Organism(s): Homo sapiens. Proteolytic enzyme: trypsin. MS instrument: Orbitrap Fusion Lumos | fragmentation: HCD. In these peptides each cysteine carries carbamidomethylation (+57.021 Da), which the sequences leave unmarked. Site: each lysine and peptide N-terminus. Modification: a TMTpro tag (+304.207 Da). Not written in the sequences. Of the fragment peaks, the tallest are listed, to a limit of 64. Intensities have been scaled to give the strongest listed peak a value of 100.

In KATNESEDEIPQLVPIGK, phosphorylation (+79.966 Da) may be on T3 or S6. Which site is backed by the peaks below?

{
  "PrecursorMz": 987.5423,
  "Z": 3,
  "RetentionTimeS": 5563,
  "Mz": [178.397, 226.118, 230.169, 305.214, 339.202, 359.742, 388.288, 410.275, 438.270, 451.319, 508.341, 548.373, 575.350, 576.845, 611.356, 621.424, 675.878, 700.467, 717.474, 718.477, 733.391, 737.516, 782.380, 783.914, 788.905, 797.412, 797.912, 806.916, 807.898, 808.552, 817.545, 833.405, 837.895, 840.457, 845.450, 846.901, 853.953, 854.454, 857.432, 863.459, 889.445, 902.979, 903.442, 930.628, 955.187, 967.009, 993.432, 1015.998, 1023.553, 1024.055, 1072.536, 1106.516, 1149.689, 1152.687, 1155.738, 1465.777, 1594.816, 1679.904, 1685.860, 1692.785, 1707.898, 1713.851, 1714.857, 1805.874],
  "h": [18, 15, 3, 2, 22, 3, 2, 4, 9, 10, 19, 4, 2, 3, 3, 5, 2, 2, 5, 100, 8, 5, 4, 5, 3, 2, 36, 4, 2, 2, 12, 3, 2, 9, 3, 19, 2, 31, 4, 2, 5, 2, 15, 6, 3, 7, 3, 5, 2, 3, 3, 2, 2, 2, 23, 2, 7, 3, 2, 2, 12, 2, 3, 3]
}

Ion evidence (b5 2+ at 576.845 and b5 at 1152.687) fits S6, not T3. The modification lies on S6, hence KATNES[+79.9663]EDEIPQLVPIGK.

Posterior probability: 99%
Peak labels:
718.477 y4
797.912 b9-H3PO4 2+
854.454 b10-H3PO4 2+
1155.738 y8
339.202 internal-IPQ
508.341 y2
846.901 b9 2+
226.118 internal-PQ
903.442 b10 2+
817.545 y5
1707.898 b10-H3PO4
451.319 y1
438.270 internal-PQLV
733.391 b8-H3PO4 2+
967.009 b12-H3PO4 2+
1594.816 b9-H3PO4
930.628 y6
621.424 y3
1015.998 b12 2+
737.516 b1
782.380 b8 2+
1805.874 b10
611.356 b6-H3PO4 2+
359.742 y4 2+
1024.055 b13-H3PO4 2+ isotope
576.845 b5 2+
1072.536 b13 2+
808.552 b2
675.878 b7-H3PO4 2+
700.467 y4-H2O
902.979 b11-H3PO4 2+
1465.777 b8-H3PO4
305.214 whole tag
1152.687 b5
1692.785 b9
1023.553 b13-H3PO4 2+
837.895 b9-H2O 2+